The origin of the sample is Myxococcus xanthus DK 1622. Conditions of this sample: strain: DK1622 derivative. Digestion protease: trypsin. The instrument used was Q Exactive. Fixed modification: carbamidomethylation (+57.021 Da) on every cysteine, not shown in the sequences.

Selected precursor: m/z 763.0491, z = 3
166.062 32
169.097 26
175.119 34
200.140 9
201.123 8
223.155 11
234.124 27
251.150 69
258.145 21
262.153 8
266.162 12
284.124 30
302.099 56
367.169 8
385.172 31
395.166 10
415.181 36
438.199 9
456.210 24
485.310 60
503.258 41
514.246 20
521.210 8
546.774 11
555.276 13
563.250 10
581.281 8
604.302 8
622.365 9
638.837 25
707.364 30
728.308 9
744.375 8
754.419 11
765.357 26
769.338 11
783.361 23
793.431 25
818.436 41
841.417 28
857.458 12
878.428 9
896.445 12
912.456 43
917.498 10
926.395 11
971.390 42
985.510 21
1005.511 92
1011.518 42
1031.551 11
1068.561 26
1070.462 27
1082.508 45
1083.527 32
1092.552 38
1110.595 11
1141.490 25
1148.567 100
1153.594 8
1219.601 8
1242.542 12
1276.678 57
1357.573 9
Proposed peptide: AEGHSVTTIEGLSPDGNHPLQK
P(correct): 0.90
PTMs: none; Molecular formula: C97H155N29O35; Theoretical neutral mass: 2286.1240 Da; Bond coverage: 9 of 21
Interpreted peaks:
ion	m/z
y4	485.310
y5	622.365
y7	793.431
y9	1005.511
y9(2+)	503.258
y10(2+)	546.774
b4	395.166
b8	783.361
b9	896.445
b11	1082.508
y2-17	258.145
y14-17(2+)	744.375
b8-18	765.357
b9-18	878.428
a4	367.169
internal PDGNH	521.210